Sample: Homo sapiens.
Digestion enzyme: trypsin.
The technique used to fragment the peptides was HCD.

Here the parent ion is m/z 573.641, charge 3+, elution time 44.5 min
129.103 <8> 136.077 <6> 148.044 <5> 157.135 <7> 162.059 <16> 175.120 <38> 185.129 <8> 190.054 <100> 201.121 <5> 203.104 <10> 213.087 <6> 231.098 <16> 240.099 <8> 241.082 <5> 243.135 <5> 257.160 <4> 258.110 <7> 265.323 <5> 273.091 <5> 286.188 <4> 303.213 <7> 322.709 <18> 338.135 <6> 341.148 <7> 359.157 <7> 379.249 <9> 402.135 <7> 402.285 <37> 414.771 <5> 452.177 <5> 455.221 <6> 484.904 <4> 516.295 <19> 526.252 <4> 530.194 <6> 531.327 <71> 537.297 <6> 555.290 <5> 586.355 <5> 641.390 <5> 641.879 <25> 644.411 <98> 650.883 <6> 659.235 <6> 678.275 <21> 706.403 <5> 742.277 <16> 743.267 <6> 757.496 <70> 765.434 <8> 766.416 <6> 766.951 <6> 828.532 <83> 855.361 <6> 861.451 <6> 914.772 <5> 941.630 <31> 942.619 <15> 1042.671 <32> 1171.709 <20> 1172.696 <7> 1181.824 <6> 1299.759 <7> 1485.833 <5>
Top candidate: (ac)-M(ox)TEQETLALLEVKR
P(correct): 0.99
Elemental formula: C73H127N19O26S
Monoisotopic mass: 1717.8920 Da
From protein: Transmembrane protein 79 (TMEM79, Q9BSE2)
Taxon: Homo sapiens
Observed mass: 1717.901 Da
Residues whose order the peaks leave open: T2-E3
Labelled peaks:
LA-CO internal 157.135
a1+ 162.059
y1+ 175.120
LA internal 185.129
b1+ 190.054
TE-CO internal 203.104
TE-H2O internal 213.087
TE internal 231.098
EQ-H2O internal 240.099
LE internal 243.135
y4-H2O++ 257.160
EQ internal 258.110
b2-H2O+ 273.091
y2-NH3+ 286.188
y2+ 303.213
y5++ 322.709
TEQ-H2O internal 341.148
TEQ internal 359.157
y6++ 379.249
b3-H2O+ 402.135
y3+ 402.285
y7++ 414.771
b4-H2O+ 530.194
y4+ 531.327
y10++ 586.355
y11-H2O++ 641.390
y11-NH3++ 641.879
y5+ 644.411
b5-H2O+ 659.235
y12-NH3++ 706.403
y6+ 757.496
y13++ 765.434
y7+ 828.532
y8+ 941.630
y9+ 1042.671
y10+ 1171.709
y11+ 1299.759